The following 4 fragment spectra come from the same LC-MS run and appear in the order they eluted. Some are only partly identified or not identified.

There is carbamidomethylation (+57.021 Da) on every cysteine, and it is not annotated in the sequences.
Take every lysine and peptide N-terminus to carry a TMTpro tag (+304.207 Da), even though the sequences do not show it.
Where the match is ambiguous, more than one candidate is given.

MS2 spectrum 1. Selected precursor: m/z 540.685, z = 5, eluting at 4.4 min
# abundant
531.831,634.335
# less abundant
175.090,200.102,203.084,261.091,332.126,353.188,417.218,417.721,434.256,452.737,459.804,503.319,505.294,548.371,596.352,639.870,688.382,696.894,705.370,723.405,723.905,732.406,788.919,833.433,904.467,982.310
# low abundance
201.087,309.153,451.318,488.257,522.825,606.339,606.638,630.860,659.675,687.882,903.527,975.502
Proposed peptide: EAEAQAAMEANSEGSLTRPK selected as M+1, 99%
Calculated mass: 2697.3889 Da
Bonds covered: 16 of 19
Protein: Complexin-1 (CPLX1, O14810)
Measured neutral mass: 2698.389 Da (M+1 peak)
Order taken from the database: M8-E9, L16-R18
Fragment matches: 175.090 [internal AM-CO], 200.102 [internal AQ], 201.087 [internal AE], 203.084 [internal AM], 261.091 [internal ME], 332.126 [internal AME], 434.256 [b1], 451.318 [y1], 459.804 [y5(2+)], 503.319 [y6(2+)], 505.294 [b2], 522.825 [y7-H2O(2+)], 531.831 [y7(2+)], 548.371 [y2], 596.352 [y8(2+)], 606.339 [a3], 630.860 [y9-H2O(2+)], 634.335 [b3], 639.870 [y9(2+)], 687.882 [y10-H2O(2+)], 688.382 [y10-NH3(2+)], 696.894 [y10(2+)], 705.370 [b4], 723.405 [y11-H2O(2+)], 723.905 [y11-H2O(2+) iso1], 732.406 [y11(2+)], 833.433 [b5], 904.467 [b6], 975.502 [b7]

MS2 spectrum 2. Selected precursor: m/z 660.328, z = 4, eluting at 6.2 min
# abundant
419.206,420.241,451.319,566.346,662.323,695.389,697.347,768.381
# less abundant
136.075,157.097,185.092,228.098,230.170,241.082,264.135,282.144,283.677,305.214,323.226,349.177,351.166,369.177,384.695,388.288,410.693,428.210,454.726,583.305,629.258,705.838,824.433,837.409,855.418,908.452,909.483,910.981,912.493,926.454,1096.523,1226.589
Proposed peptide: DYNASASTISPPSSMEEDK selected as M+1, 99%
Calculated mass: 2636.2773 Da
Bonds covered: 13 of 18
Protein: Microtubule-associated protein 1B (MAP1B, P46821)
Measured neutral mass: 2637.283 Da (M+1 peak)
Order taken from the database: S7-I9, P12-M15
Fragment matches: 136.075 [imm Y], 157.097 [internal SP-CO], 185.092 [internal SP], 264.135 [internal SPP-H2O], 282.144 [internal SPP], 283.677 [y2(2+)], 305.214 [intact tag], 369.177 [internal SPPS], 420.241 [b1], 451.319 [y1], 566.346 [y2], 583.305 [b2], 629.258 [internal PPSSME], 662.323 [y9(2+)], 695.389 [y3], 697.347 [b3], 705.838 [y10(2+)], 768.381 [b4], 824.433 [y4], 837.409 [b5-H2O], 855.418 [b5], 926.454 [b6], 1096.523 [b8-H2O], 1226.589 [y8]

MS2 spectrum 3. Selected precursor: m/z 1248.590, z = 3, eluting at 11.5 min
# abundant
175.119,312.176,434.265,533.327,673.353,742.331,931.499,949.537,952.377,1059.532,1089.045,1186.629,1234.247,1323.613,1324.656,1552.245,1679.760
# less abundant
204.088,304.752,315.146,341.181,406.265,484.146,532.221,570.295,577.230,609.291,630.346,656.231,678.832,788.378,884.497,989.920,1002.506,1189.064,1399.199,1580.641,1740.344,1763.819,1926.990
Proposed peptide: EVVTSEDGSDCPEAM[+15.9949]DLGTLSGIGTLDGFRHR selected as M+2, 45%; alternatively EVVTSEDGSDCP[+15.9949]EAMDLGTLSGIGTLDGFRHR selected as M+2, 10%
The peaks do not settle the modification site.
Measured neutral mass: 3742.748 Da (M+2 peak)
Fragment matches (top candidate): 175.119 [y1], 312.176 [y2], 406.265 [a1], 434.265 [b1], 533.327 [b2], 931.499 [b6-H2O], 1323.613 [b10]

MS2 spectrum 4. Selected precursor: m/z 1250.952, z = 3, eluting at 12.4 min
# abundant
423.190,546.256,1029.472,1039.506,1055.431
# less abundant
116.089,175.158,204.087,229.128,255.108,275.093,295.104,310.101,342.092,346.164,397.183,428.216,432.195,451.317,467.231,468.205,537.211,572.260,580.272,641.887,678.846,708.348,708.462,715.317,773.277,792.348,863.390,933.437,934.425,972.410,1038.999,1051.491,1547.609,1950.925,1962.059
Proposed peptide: CDPDAARAIVDALPPPCESACTVPTDVDK selected as M+2, 60%
Measured neutral mass: 3749.834 Da (M+2 peak)
Fragment matches: 451.317 [y1], 580.272 [b2], 678.846 [b10-NH3(2+)], 792.348 [b4], 863.390 [b5], 933.437 [y14-NH3(2+)], 934.425 [b6], 1038.999 [y16(2+)], 1039.506 [y16(2+) iso1]

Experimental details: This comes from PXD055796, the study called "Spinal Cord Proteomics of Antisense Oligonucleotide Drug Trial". The sample is from Homo sapiens. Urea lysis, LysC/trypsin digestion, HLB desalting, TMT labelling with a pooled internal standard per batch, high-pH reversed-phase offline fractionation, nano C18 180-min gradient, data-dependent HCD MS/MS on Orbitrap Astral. The sample: run type: fraction series; material: spinal cord tissue; extract: high-pH reversed-phase peptide fraction; fraction: 54. Protease for the digest: trypsin. Mass spectrometer: Orbitrap Astral. Fragmentation method: HCD.